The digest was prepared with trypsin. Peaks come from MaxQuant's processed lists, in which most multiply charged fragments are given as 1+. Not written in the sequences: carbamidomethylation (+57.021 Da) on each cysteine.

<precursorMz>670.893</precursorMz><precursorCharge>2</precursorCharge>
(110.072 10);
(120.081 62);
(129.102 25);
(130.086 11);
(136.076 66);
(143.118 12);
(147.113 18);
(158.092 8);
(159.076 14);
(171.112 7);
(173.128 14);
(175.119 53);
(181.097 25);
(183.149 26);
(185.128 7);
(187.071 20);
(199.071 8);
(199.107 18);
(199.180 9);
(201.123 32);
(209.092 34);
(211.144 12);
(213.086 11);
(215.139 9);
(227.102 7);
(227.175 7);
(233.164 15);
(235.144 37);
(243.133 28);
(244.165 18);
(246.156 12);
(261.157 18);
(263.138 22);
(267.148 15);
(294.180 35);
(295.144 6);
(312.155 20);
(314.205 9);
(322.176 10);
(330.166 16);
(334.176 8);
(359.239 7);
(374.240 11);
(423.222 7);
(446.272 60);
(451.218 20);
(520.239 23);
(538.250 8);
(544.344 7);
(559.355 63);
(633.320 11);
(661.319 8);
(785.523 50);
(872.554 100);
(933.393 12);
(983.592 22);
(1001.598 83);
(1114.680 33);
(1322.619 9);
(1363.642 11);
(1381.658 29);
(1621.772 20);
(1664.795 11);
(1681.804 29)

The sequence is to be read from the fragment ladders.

At charge 2+, a precursor m/z of 670.893 gives a neutral mass of 1339.771 Da.

Reading the y ions from the C-terminus, with water plus a proton (19.018) as the start:
y1 175.119: +156.101 = R
y2 246.156: +71.037 = A
y3 359.239: +113.083 = L/I
y4 446.272: +87.033 = S
y5 559.355: +113.083 = L/I
y7 785.523: +226.168 = maybe L/I + L/I
y8 872.554: +87.031 = S
y9 1001.598: +129.044 = E
y10 1114.680: +113.082 = L/I
Going from the last y ion to the whole peptide (MH+): 226.10 = a gap that may be E + P (this step gives no order)

Reading, N- to C-terminus: [226.10 Da]LES[226.168 Da]LSLAR (unresolved stretches are given as masses). Leu and Ile weigh the same, so both are written L.

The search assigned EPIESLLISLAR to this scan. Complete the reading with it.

Gap 226.10 -> EP (226.095)
Gap 226.168 -> LL (226.168)
Peptide mass: 1339.771 Da (calculated).

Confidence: 99%
Peak labels: y1-17 = 158.092, int. SL-28 = 173.128, y1 = 175.119, int. PI-28 = 183.149, int. LA = 185.128, a2 = 199.107, int. LL-28 = 199.180, int. SL = 201.123, b2-18 = 209.092, int. PI = 211.144, int. IE-28 = 215.139, b2 = 227.102, int. LL = 227.175, int. IE = 243.133, y2 = 246.156, int. IES-18 = 312.155, int. SLL = 314.205, b3-18 = 322.176, int. IES = 330.166, y3 = 359.239, y4 = 446.272, b4-18 = 451.218, b5-18 = 538.250, y5 = 559.355, y7 = 785.523, y8 = 872.554, y9-18 = 983.592, y9 = 1001.598, y10 = 1114.680